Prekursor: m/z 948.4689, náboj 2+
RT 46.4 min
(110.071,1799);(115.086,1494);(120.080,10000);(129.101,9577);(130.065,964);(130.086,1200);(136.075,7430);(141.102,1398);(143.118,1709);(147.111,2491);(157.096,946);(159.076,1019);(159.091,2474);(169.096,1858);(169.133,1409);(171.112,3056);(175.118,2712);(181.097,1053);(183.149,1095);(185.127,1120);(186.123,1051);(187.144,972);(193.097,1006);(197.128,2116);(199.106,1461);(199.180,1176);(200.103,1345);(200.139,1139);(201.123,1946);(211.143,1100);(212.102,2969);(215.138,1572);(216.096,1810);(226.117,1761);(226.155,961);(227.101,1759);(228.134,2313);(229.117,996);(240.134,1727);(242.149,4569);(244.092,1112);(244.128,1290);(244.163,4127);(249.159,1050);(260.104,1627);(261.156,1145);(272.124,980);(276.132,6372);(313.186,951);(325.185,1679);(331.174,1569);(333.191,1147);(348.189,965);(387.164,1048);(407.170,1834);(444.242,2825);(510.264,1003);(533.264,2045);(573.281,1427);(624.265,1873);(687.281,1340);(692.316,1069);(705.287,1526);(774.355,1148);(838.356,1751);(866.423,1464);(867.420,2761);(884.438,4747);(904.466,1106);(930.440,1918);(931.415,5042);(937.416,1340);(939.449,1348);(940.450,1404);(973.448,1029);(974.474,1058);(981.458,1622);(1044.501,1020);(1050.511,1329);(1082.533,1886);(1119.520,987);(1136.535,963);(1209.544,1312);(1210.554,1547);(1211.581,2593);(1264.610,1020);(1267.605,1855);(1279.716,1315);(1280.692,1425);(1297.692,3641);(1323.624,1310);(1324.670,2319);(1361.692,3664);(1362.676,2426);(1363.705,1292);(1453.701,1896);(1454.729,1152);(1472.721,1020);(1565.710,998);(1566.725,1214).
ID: GAFMQPTLLVDVTNDM[Oxidation]K (high, 99%)
Chemical formula: C82H134N20O27S2
Theoretical neutral mass: 1894.9169 Da
Mass error: +3.4 ppm
Intensity explained: 27%
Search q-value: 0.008
Order taken from the database: G1-A2, P6-L8, D11-V12, T13-M16
Assignments:
147.111  y1
624.265  y5
838.356  y7
937.416  y8
1050.511  y9
1361.692  y12
884.438  y15++
276.132  b3
407.170  b4
129.101  y1-H2O
130.086  y1-NH3
774.355  y7-CH4SO
1297.692  y12-CH4SO
1472.721  y13-NH3
939.449  precursor-H2O++
120.080  imm F

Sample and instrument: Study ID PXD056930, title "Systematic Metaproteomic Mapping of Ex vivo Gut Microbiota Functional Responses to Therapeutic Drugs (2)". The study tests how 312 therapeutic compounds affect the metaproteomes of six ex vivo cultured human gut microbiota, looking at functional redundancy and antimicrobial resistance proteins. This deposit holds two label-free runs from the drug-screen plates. Experimental condition: organism: human gut metagenome; material: feces (ex vivo cultured gut microbiota). Digestion protease: trypsin. Tandem mass spectra were obtained on Orbitrap Exploris 480 by means of HCD fragmentation.